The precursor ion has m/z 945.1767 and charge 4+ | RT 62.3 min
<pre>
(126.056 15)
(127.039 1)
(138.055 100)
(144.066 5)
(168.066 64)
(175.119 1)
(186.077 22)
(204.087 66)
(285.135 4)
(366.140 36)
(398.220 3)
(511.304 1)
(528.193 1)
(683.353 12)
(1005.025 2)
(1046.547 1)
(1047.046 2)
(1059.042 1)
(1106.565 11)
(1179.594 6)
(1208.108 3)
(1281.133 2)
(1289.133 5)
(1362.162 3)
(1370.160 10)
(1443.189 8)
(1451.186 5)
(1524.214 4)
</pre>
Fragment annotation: 175.119 = y1 | 285.135 = b2 | 398.220 = b3 | 511.304 = b4 | 683.353 = b6 | 138.055 = HexNAc fragment | 144.066 = HexNAc fragment | 168.066 = HexNAc-2H2O | 186.077 = HexNAc-H2O | 204.087 = HexNAc | 366.140 = HexHexNAc | 528.193 = Hex2HexNAc | 1005.025 = Y0++ | 1106.565 = Y1++ | 1179.594 = Y1+Fuc++ | 1208.108 = Y2++ | 1281.133 = Y2+Fuc++ | 1289.133 = Y3++ | 1370.160 = Y4++ | 1451.186 = Y5++
Assignment: FHLLGDPHTKN(HexNAc4Hex5Fuc1)C(cam)TLSIR
ID confidence: 0.90
Alternative assignments: none found
Elemental formula: C156H253N31O74S | Calculated mass: 3776.6708 Da | Precursor mass error: +1.8 ppm | Protein match: Sialic acid-binding Ig-like lectin 9 (SIGLEC9, Q9Y336) | Location: 91-107 | Stretches of unproven order: F1-H2, G5-D6, P7-I16

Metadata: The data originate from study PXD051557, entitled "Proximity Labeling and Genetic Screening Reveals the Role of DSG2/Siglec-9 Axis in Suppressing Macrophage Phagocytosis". Taxon: Homo sapiens. Sample details: strain: A375 melanoma cell line; material: cells; extract: streptavidin enrichment of biotinylated proteins. The digest was prepared with trypsin. Setup: Q Exactive, HCD.